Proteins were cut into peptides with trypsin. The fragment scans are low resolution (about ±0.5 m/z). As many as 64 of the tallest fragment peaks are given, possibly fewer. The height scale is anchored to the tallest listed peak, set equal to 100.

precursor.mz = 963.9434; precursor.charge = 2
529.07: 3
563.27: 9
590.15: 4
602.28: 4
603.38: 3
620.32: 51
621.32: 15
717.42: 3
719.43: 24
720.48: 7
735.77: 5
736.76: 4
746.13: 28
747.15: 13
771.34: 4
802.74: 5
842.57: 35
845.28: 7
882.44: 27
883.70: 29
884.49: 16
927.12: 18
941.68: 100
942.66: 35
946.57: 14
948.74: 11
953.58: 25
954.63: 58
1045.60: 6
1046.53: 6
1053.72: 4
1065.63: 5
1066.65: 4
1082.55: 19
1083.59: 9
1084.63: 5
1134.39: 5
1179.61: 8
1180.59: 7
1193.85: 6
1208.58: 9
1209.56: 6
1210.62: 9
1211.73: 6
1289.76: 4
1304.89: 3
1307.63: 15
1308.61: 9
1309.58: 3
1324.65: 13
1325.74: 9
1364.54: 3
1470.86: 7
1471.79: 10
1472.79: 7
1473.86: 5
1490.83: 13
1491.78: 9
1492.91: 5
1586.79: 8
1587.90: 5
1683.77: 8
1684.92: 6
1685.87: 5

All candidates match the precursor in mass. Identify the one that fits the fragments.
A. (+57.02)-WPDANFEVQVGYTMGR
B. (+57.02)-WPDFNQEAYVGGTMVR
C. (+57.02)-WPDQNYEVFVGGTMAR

Select B ((+57.02)-WPDFNQEAYVGGTMVR). Tally of matched b and y ions: 5 for A, 20 for B and 6 for C.

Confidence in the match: high
Peak identities:
563.27,y5
602.28,y6-H2O
620.32,y6
621.32,y6+i
717.42,b5
719.43,y7
720.48,y7+i
842.57,y15²⁺
845.28,b6
882.44,y8
946.57,a7
953.58,y9
954.63,prec-H2O²⁺
1045.60,b8
1065.63,y10-NH3
1066.65,y10-NH3+i
1082.55,y10
1083.59,y10+i
1208.58,b9
1209.56,b9+i
1210.62,y11
1211.73,y11+i
1307.63,b10
1308.61,b10+i
1324.65,y12
1325.74,y12+i
1364.54,b11
1471.79,y13
1472.79,y13+i
1586.79,y14
1587.90,y14+i
1683.77,y15
1684.92,y15+i